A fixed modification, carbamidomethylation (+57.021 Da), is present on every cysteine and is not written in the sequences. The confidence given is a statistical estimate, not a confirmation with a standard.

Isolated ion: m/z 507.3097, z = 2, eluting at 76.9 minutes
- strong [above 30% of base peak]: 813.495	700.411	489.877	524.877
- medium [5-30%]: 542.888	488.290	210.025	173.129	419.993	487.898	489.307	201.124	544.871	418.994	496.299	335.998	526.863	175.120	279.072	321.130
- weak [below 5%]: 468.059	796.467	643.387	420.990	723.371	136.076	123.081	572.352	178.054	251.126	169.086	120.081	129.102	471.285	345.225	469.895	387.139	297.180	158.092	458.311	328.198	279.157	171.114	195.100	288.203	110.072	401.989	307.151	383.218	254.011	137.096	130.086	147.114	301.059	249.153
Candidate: TVLGANLGLR
Chance of being right: 0.99
Could also be: -
Molecular formula: C44H80N14O13
Matched intensity: 43%
Protein's organism: Chlamydomonas reinhardtii
Annotated peaks: y1-NH3 158.092, internal-LG 171.114, a2 173.129, y1 175.120, b2 201.124, y2 288.203, y3-NH3 328.198, y3 345.225, y4 458.311, y5 572.352, y6 643.387, y7 700.411, y8-NH3 796.467, y8 813.495

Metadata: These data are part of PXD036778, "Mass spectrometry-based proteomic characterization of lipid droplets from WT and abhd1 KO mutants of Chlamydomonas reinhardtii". Organism of origin: Chlamydomonas reinhardtii. Experimental condition: material: isolated lipid droplets; treatment: nitrogen starvation; genotype: wild type. Digestion of the proteins employed trypsin. Recorded on Q Exactive HF.